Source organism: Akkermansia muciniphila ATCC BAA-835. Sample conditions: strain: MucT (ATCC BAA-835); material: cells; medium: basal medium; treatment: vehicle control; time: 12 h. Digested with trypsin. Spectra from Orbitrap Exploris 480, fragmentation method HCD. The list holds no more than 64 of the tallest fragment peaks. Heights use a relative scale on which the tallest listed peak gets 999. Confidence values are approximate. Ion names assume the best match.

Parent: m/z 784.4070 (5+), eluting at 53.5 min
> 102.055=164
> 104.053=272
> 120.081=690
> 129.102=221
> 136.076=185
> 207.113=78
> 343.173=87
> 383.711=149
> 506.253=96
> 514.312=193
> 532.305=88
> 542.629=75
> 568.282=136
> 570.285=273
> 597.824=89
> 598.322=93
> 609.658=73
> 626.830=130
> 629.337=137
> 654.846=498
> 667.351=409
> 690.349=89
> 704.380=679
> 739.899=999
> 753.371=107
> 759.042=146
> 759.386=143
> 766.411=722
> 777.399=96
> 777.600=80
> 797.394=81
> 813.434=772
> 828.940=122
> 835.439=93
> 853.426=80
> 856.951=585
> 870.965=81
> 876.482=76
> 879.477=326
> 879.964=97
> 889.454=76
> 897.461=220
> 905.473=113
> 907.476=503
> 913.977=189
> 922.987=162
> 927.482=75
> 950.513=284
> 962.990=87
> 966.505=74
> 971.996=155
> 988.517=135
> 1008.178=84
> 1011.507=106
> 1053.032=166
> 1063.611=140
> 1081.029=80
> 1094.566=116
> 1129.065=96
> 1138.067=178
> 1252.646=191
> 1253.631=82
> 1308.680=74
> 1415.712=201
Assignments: 514.31: y4+, 629.34: y5+ +D, 879.48: y7+ +IH, 950.51: y8+ +A, 1063.61: y9+ +L, 532.31: y9++, 597.82: y10++ +M, 1308.68: y11+ +N, 654.85: y11++, 704.38: y12++ +V, 739.90: y13++ +A, 813.43: y14++ +F, 542.63: y14+++, 856.95: y15++ +S, 907.48: y16++ +T, 972.00: y17++ +E, 1081.03: y19++ +SM, 889.45: y23+++, 343.17: b3+ +DAR, 568.28: b5+ +PQ, 667.35: b6+ +V, 383.71: b7++ +V, 897.46: b8+ +M, 1011.51: b9+ +N, 506.25: b9++, 570.29: b10++ +Q, 1252.65: b11+ +L, 626.83: b11++, 1415.71: b12+ +Y, 828.94: b14++ +KL, 922.99: b16++ +TS, 988.52: b17++ +M, 1053.03: b18++ +E, 129.10: y1-H2O+, 962.99: y17-H2O++, 870.97: b15-NH3++, 913.98: b16-H2O++, 1138.07: b20-H2O++, 102.06: immonium E, 104.05: immonium M, 120.08: immonium F, 136.08: immonium Y, 598.32: y10++ isotope
Peptide: DARPQVVMNQLYKLTSMETSFAVNMLAIHDNRPK
Estimated probability: 99%
Chemical formula: C170H277N49O51S3
Precursor error: +6.0 ppm
Bonds covered: 25 of 33
Protein match: DNA topoisomerase (ATP-hydrolyzing) (Amuc_1286, B2URM6)
Organism: Akkermansia muciniphila
Order taken from the database: D1-R3, P4-Q5, K13-L14, I28-H29, N31-K34